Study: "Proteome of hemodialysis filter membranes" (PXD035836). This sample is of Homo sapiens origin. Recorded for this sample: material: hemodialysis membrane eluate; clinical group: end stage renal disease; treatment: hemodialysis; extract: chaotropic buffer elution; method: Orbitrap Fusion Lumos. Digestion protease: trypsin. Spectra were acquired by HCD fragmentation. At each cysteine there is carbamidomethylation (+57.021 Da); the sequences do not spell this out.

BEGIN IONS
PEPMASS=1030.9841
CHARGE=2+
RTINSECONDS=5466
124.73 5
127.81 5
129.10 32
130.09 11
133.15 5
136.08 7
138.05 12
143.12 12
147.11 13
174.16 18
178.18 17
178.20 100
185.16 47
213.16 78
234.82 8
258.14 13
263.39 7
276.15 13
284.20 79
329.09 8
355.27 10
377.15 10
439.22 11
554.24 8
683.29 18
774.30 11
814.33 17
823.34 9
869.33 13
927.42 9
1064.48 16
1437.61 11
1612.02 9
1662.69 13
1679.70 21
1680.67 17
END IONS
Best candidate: VLAVNQENEHLMEDYEK
Probability: 0.99
Modifications: none
Elemental formula: C88H137N23O32S
Monoisotopic mass: 2059.9521 Da
Mass error: +0.8 ppm
Cleavages seen: 10 of 16
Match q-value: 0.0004
Source protein: Alpha-actinin-4 (ACTN4, O43707)
Protein positions: 284-300
Annotated peaks: 129.10 -> y(1)-H2O | 130.09 -> y(1)-NH3 | 136.08 -> imm. Y | 147.11 -> y(1) | 185.16 -> a(2) | 213.16 -> b(2) | 258.14 -> y(2)-H2O | 276.15 -> y(2) | 284.20 -> b(3) | 439.22 -> y(3) | 554.24 -> y(4) | 683.29 -> y(5) | 814.33 -> y(6) | 927.42 -> y(7) | 1064.48 -> y(8)